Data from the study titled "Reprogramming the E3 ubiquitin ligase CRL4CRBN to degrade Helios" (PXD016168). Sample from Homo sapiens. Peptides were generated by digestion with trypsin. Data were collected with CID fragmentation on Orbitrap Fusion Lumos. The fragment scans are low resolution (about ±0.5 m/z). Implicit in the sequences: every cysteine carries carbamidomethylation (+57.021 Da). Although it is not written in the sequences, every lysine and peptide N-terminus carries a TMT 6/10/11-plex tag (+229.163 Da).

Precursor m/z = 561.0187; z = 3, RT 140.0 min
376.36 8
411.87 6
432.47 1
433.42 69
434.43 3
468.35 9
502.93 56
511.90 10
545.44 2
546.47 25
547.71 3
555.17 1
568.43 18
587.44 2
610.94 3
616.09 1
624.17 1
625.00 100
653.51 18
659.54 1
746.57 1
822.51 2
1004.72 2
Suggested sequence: HINVELSLLGK
Confidence: 99%
Could also be: none in contention
Molecular formula: C71[13C]8H135N17[15N]2O20
Precursor error: +0.2 ppm
Share of listed intensity explained: 95%
Protein's organism: Homo sapiens
Cleavage: one end was not made by the enzyme
Ion assignments: 376.36: y1, 411.87: b5++, 433.42: y2, 434.43: y2 iso1, 468.35: b6++, 502.93: b7-H2O++, 511.90: b7++, 546.47: y3, 568.43: b8++, 625.00: b9++, 653.51: b10++, 659.54: y4, 746.57: y5, 822.51: b5